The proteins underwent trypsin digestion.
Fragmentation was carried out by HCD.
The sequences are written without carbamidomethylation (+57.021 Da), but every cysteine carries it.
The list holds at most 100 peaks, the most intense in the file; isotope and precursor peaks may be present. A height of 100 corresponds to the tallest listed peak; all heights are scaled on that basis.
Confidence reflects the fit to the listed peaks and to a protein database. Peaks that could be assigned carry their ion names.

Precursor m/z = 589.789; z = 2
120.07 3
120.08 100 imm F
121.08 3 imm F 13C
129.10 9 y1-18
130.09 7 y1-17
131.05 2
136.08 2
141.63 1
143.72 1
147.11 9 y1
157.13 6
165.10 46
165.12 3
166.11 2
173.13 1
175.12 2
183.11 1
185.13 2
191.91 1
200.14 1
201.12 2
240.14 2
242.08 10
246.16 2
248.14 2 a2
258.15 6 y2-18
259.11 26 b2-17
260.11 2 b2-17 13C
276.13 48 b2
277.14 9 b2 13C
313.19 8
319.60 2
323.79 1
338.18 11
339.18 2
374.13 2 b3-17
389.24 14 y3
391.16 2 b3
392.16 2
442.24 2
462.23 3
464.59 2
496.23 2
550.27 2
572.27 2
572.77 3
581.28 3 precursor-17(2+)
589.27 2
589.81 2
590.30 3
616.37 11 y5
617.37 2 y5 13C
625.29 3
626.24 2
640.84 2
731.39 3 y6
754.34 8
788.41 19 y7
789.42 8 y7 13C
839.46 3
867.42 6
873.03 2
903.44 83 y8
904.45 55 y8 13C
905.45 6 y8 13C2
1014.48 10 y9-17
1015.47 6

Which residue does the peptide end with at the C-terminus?
Lysine, K.

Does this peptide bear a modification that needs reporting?
No reportable modification.

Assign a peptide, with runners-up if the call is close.
- FQDGDNILEK [0.99]

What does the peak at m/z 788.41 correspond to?
That peak, m/z 788.41, is y7: the last 7 residues (GDNILEK), charge 1+.

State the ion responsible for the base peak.
The identity of the m/z 120.08 peak is imm F: the immonium ion of phenylalanine.

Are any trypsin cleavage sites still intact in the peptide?
No missed sites.